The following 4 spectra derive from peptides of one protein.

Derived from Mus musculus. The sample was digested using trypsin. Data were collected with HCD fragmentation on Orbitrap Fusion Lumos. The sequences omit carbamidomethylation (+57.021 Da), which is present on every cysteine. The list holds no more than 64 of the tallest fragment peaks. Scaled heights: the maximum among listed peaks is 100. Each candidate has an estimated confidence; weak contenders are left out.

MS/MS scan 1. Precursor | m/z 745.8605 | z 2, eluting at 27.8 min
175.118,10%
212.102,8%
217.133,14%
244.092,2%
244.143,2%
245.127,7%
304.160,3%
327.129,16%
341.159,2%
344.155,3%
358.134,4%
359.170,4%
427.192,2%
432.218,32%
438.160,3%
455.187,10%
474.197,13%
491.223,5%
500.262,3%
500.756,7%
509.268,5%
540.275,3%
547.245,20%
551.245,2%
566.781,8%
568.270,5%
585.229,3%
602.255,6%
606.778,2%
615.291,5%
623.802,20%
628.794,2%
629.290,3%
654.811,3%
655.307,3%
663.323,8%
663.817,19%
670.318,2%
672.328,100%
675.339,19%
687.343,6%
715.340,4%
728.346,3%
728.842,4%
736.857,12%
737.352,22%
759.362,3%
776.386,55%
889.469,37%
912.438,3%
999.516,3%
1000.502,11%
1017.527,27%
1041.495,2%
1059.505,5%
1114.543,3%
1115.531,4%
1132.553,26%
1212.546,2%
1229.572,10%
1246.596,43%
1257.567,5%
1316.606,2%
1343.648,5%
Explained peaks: [(175.118, "y_1"), (212.102, "internal PN"), (217.133, "a_2"), (244.092, "internal DQ"), (245.127, "b_2"), (304.160, "y_2"), (327.129, "internal PND"), (341.159, "b_3-H2O"), (358.134, "internal NDQ"), (359.170, "b_3"), (432.218, "y_3"), (455.187, "internal PNDQ"), (474.197, "b_4"), (500.262, "y_8-H2O++"), (500.756, "y_8-NH3++"), (509.268, "y_8++"), (547.245, "y_4"), (566.781, "y_9++"), (568.270, "internal PNDQL"), (585.229, "b_5-NH3"), (602.255, "b_5"), (615.291, "y_10-NH3++"), (623.802, "y_10++"), (663.323, "y_11-H2O++"), (663.817, "y_11-NH3++"), (672.328, "y_11++"), (675.339, "y_5"), (687.343, "a_6"), (715.340, "b_6"), (736.857, "precursor-H2O++"), (737.352, "precursor-NH3++"), (759.362, "y_6-NH3"), (776.386, "y_6"), (889.469, "y_7"), (999.516, "y_8-H2O"), (1000.502, "y_8-NH3"), (1017.527, "y_8"), (1041.495, "b_9-H2O"), (1059.505, "b_9"), (1114.543, "y_9-H2O"), (1115.531, "y_9-NH3"), (1132.553, "y_9"), (1229.572, "y_10-NH3"), (1246.596, "y_10"), (1316.606, "b_11"), (1343.648, "y_11")]
ID: FPNDQLTKDQER
Posterior probability: 0.99
Close rivals: -

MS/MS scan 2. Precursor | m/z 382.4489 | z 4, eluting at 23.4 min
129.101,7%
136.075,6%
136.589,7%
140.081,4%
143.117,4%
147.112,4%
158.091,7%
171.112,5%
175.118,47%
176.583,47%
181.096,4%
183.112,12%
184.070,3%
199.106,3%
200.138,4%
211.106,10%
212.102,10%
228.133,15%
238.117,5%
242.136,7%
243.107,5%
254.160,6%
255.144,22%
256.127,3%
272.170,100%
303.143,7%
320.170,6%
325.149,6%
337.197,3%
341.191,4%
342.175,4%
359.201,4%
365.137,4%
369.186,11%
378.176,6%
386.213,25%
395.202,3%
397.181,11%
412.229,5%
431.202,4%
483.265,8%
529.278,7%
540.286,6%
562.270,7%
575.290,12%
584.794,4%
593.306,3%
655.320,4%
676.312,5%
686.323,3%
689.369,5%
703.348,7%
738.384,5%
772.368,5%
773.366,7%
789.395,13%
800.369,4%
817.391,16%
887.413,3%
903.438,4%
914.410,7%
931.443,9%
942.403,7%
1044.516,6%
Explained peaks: [(136.075, "immonium Y"), (136.589, "y_2++"), (158.091, "y_1-NH3"), (171.112, "internal PT-CO"), (175.118, "y_1"), (181.096, "internal PT-H2O"), (199.106, "internal PT"), (200.138, "a_2"), (211.106, "b_2-NH3"), (212.102, "internal PN"), (228.133, "b_2"), (238.117, "internal PTG-H2O"), (242.136, "y_4++"), (243.107, "internal NQ"), (254.160, "y_2-H2O"), (255.144, "y_2-NH3"), (256.127, "internal PTG"), (272.170, "y_2"), (320.170, "internal YR"), (325.149, "b_3-NH3"), (342.175, "b_3"), (369.186, "y_3-NH3"), (386.213, "y_3"), (395.202, "b_6++"), (412.229, "internal RPTG"), (483.265, "y_4"), (529.278, "y_9++"), (540.286, "y_5"), (562.270, "internal NQYR"), (584.794, "y_10-NH3++"), (593.306, "y_10++"), (738.384, "y_7"), (772.368, "b_6-NH3"), (789.395, "b_6"), (1044.516, "b_9")]
ID: LNNQYRPTGPNPR
Posterior probability: 0.99
Close rivals: -

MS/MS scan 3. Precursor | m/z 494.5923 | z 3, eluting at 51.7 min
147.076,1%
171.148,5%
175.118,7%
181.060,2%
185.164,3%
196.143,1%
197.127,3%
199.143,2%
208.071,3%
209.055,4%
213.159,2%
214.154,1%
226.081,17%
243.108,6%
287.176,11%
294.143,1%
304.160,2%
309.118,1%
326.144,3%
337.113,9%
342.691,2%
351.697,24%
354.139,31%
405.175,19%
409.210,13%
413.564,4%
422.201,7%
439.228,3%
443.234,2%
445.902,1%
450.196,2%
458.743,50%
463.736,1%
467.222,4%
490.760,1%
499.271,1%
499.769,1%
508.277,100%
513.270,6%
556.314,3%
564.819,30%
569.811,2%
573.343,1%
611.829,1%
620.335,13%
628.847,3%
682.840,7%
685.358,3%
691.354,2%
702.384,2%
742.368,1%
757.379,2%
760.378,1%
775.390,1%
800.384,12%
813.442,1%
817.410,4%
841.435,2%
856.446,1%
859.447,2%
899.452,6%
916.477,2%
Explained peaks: [(171.148, "internal VV-CO"), (175.118, "y_1"), (185.164, "internal IV-CO"), (199.143, "internal VV"), (208.071, "b_2-H2O"), (209.055, "b_2-NH3"), (213.159, "internal IV"), (226.081, "b_2"), (243.108, "internal NQ"), (287.176, "y_4++"), (304.160, "y_2"), (326.144, "a_3"), (337.113, "b_3-NH3"), (342.691, "y_5-H2O++"), (351.697, "y_5++"), (354.139, "b_3"), (409.210, "y_6++"), (439.228, "a_4"), (443.234, "y_3-NH3"), (450.196, "b_4-NH3"), (458.743, "y_7++"), (467.222, "b_4"), (499.271, "y_8-H2O++"), (499.769, "y_8-NH3++"), (508.277, "y_8++"), (556.314, "y_4-NH3"), (564.819, "y_9++"), (573.343, "y_4"), (620.335, "y_10-NH3++"), (628.847, "y_10++"), (685.358, "y_5-NH3"), (702.384, "y_5"), (800.384, "y_6-NH3"), (817.410, "y_6"), (899.452, "y_7-NH3"), (916.477, "y_7")]
ID: (-17.03)-QNQIVVDEIRER
Posterior probability: 0.99
Close rivals: -

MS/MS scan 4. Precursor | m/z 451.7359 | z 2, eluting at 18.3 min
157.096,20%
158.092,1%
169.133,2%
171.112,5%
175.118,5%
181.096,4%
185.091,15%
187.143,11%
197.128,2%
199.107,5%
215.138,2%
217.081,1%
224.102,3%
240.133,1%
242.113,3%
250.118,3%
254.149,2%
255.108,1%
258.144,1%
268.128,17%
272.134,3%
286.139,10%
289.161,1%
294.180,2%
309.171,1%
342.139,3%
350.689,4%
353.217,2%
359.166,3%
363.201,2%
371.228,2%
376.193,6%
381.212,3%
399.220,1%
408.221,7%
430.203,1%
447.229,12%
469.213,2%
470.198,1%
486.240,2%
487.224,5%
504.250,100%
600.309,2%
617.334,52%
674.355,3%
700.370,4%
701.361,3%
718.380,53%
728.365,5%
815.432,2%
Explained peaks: [(157.096, "a_2"), (158.092, "y_1-NH3"), (171.112, "internal LG"), (175.118, "y_1"), (181.096, "internal PT-H2O"), (185.091, "b_2"), (187.143, "internal TL-CO"), (197.128, "internal TL-H2O"), (199.107, "internal PT"), (215.138, "internal TL"), (258.144, "a_3"), (268.128, "b_3-H2O"), (272.134, "y_2-NH3"), (286.139, "b_3"), (289.161, "y_2"), (309.171, "y_6++"), (350.689, "y_7-H2O++"), (359.166, "y_3-NH3"), (371.228, "a_4"), (376.193, "y_3"), (381.212, "b_4-H2O"), (399.220, "b_4"), (408.221, "y_8++"), (430.203, "y_4-NH3"), (447.229, "y_4"), (486.240, "y_5-H2O"), (487.224, "y_5-NH3"), (504.250, "y_5"), (600.309, "y_6-NH3"), (617.334, "y_6"), (700.370, "y_7-H2O"), (701.361, "y_7-NH3"), (718.380, "y_7"), (815.432, "y_8")]
ID: SPTLGASNR
Posterior probability: 0.99
Close rivals: -

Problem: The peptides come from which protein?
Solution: Myeloperoxidase (Mpo, P11247).

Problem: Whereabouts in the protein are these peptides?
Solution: SPTLGASNR (159-167), FPNDQLTKDQER (211-222), LNNQYRPTGPNPR (486-498), QNQIVVDEIRER (534-545).

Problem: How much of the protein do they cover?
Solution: The covered part amounts to 46 of 718 residues (6%).